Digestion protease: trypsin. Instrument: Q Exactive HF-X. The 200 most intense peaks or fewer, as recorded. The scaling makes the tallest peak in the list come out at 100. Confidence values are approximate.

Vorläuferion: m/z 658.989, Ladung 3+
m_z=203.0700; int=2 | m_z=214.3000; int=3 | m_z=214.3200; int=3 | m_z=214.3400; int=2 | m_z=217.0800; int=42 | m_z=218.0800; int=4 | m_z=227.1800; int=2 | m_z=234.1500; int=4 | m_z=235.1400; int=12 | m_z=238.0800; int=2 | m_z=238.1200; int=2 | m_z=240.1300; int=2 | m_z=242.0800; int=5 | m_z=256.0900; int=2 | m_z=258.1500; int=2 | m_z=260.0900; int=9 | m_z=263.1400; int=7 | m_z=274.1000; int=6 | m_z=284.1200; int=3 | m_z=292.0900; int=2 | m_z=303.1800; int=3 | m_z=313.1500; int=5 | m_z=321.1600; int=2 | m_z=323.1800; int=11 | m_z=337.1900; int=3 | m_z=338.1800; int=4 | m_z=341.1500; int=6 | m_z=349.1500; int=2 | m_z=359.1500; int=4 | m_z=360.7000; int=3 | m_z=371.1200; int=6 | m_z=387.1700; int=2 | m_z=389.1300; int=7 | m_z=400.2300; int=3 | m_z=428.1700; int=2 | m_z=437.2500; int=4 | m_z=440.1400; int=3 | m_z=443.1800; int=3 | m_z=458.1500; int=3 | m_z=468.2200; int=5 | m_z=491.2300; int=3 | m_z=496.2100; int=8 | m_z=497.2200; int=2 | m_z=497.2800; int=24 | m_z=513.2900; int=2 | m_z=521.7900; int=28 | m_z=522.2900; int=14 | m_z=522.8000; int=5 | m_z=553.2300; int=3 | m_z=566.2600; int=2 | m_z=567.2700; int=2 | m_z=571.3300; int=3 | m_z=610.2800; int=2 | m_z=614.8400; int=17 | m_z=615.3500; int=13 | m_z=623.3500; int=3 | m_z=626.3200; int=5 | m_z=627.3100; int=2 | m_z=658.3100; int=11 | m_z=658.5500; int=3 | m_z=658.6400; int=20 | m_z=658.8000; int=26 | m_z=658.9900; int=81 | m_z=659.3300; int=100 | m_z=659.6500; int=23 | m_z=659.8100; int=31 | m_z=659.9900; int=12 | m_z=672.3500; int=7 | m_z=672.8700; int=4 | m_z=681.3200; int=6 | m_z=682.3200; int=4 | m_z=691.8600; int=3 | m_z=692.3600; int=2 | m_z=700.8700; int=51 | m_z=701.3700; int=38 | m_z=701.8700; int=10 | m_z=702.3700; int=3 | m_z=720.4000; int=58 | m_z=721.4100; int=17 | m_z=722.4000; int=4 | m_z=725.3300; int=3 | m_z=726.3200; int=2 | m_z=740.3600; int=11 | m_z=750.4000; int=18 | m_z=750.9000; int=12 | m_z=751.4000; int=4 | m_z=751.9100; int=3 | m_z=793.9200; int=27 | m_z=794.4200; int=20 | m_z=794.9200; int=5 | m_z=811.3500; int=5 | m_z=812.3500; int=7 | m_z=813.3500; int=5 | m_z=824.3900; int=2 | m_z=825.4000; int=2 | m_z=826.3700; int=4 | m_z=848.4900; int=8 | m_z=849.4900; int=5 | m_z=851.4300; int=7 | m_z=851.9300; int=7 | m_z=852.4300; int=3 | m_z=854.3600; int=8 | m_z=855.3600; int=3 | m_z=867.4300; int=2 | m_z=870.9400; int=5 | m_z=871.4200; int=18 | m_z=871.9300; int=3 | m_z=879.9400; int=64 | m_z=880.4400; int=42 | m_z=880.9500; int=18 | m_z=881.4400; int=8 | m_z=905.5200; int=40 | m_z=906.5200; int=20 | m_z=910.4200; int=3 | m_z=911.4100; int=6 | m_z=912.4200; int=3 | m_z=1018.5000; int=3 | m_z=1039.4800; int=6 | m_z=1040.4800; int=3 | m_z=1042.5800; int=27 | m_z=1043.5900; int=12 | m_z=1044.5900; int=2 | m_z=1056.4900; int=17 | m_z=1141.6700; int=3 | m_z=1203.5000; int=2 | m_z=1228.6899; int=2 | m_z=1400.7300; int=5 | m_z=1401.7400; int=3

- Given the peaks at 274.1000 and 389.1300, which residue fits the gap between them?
  Observed 115.0300, residue mass 115.0269, matched to aspartate (D).

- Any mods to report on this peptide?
  None to report.

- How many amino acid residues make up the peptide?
  19 residues in total.

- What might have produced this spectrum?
  - SEGDSVGDSVHGKPSVVYR [99%]

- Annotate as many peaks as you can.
  217.0800 = b2; 256.0900 = b3-H2O; 263.1400 = internal-VY; 274.1000 = b3; 321.1600 = y2-NH3; 323.1800 = internal-HGK; 338.1800 = y2; 360.7000 = y6 2+; 371.1200 = b4-H2O; 389.1300 = b4; 437.2500 = y3; 458.1500 = b5-H2O; 513.2900 = y9-NH3 2+; 521.7900 = y9 2+; 522.2900 = y9 2+ isotope; 571.3300 = y10 2+; 614.8400 = y11 2+; 623.3500 = y5; 658.9900 = p 3+; 659.3300 = p 3+ isotope; 672.3500 = y12 2+; 691.8600 = y13-H2O 2+; 692.3600 = y13-H2O 2+ isotope; 700.8700 = y13 2+; 701.3700 = y13 2+ isotope; 701.8700 = y13 2+ 2nd isotope; 702.3700 = y13 2+ 3rd isotope; 720.4000 = y6; 721.4100 = y6 isotope; 750.4000 = y14 2+; 750.9000 = y14 2+ isotope; 751.4000 = y14 2+ 2nd isotope; 793.9200 = y15 2+; 794.4200 = y15 2+ isotope; 794.9200 = y15 2+ 2nd isotope; 848.4900 = y7; 849.4900 = y7 isotope; 851.4300 = y16 2+; 851.9300 = y16 2+ isotope; 852.4300 = y16 2+ 2nd isotope; 870.9400 = y17-H2O 2+; 871.4200 = y17-NH3 2+; 879.9400 = y17 2+; 880.4400 = y17 2+ isotope; 905.5200 = y8; 906.5200 = y8 isotope; 1042.5800 = y9; 1043.5900 = y9 isotope; 1044.5900 = y9 2nd isotope; 1141.6700 = y10; 1228.6899 = y11; 1400.7300 = y13; 1401.7400 = y13 isotope

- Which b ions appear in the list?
  b2, b3 and b4.

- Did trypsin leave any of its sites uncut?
  Missed sites: 0.

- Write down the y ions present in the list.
  y2, y3, y5, y6, y7, y8, y9, y10, y11, y12, y13, y14, y15, y16 and y17.